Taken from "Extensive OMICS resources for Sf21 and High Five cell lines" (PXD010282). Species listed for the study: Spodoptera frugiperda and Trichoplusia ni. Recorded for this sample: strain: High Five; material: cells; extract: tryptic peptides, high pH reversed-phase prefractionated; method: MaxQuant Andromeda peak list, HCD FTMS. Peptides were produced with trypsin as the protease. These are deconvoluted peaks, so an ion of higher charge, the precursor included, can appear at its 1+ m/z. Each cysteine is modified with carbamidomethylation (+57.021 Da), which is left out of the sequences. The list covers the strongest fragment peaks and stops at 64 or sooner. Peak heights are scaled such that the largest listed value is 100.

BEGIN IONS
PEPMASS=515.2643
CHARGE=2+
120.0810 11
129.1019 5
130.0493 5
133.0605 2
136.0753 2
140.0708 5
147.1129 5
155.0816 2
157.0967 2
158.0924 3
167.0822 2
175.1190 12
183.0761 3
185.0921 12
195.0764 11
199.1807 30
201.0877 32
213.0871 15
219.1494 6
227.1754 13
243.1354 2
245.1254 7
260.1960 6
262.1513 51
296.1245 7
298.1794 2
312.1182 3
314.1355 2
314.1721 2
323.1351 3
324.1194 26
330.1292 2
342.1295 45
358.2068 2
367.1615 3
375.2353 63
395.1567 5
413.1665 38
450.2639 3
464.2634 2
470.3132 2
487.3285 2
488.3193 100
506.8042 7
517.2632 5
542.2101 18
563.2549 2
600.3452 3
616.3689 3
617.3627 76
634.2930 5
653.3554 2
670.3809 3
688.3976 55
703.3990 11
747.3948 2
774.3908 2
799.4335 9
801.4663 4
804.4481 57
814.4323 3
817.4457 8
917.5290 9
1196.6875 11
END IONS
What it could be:
1. (pyro)-QTEAELLSR	99%
Precursor error: +0.2 ppm
Intensity explained: 76%
Bonds covered: 7 of 8
Neutral mass: 1028.514 Da
Order not shown by the fragments: Q1-T2
Assignments:
  158.0924 y1-NH3+
  175.1190 y1+
  183.0761 internal EA-H2O
  185.0921 a2+
  195.0764 b2-H2O+
  199.1807 internal LL-CO
  201.0877 internal EA
  213.0871 b2+
  227.1754 internal LL
  243.1354 internal EL
  245.1254 y2-NH3+
  262.1513 y2+
  312.1182 internal EAE-H2O
  314.1355 a3+
  314.1721 internal AEL
  324.1194 b3-H2O+
  330.1292 internal EAE
  342.1295 b3+
  358.2068 y3-NH3+
  375.2353 y3+
  395.1567 b4-H2O+
  413.1665 b4+
  470.3132 y4-H2O+
  488.3193 y4+
  542.2101 b5+
  617.3627 y5+
  688.3976 y6+
  799.4335 y7-H2O+
  817.4457 y7+